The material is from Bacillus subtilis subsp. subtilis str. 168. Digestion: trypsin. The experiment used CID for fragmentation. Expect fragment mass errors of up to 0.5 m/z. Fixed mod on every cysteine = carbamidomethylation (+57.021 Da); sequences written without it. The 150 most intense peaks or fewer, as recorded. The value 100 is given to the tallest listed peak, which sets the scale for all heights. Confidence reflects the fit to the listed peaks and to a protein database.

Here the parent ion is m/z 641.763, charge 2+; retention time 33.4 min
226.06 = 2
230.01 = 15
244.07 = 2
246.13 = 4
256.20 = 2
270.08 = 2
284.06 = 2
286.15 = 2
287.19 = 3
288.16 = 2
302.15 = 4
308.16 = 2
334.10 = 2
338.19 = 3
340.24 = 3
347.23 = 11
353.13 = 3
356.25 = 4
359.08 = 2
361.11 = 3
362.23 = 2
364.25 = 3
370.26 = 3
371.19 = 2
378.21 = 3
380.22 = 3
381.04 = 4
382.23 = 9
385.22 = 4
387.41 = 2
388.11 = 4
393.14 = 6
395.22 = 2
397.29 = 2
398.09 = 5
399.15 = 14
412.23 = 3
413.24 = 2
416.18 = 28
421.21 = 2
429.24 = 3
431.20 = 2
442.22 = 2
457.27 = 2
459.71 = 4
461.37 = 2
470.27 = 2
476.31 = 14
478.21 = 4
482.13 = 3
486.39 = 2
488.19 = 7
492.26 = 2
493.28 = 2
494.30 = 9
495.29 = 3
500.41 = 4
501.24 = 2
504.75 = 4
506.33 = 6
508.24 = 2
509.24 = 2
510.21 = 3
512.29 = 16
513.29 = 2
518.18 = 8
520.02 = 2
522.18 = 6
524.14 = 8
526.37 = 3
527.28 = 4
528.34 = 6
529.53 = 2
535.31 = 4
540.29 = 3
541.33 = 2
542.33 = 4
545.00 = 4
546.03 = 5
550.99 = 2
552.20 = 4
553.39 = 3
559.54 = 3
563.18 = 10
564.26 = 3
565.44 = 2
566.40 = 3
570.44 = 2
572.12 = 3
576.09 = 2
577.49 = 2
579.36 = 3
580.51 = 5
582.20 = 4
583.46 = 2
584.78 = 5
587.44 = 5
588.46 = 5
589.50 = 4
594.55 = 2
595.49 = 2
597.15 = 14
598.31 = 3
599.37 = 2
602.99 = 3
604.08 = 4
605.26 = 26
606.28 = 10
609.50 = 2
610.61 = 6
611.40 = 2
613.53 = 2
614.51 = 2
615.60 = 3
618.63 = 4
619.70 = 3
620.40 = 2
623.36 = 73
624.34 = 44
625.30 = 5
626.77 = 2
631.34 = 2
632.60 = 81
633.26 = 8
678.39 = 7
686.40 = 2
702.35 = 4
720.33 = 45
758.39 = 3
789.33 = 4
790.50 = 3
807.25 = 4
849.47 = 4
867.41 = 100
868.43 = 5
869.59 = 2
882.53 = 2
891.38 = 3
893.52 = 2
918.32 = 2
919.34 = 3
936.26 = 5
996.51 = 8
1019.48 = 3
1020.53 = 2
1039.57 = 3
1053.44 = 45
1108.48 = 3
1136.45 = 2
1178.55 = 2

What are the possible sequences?
NDGEFDEETAR (prob. 99%)

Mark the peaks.
246.13 [y2 +AR], 347.23 [y3 +T], 476.31 [y4 +E], 605.26 [y5 +E], 720.33 [y6 +D], 867.41 [y7 +F], 996.51 [y8 +E], 1053.44 [y9 +G], 230.01 [b2 +ND], 287.19 [b3 +G], 416.18 [b4 +E], 563.18 [b5 +F], 807.25 [b7 +DE], 936.26 [b8 +E], 1108.48 [b10 +TA], 702.35 [y6-H2O], 270.08 [b3-NH3], 399.15 [b4-NH3], 789.33 [b7-H2O], 919.34 [b8-NH3], 1019.48 [b9-H2O], 632.60 [parent-H2O^2], 564.26 [b5 M+1], 606.28 [y5 M+1], 790.50 [b7-H2O M+1], 868.43 [y7 M+1], 1020.53 [b9-H2O M+1]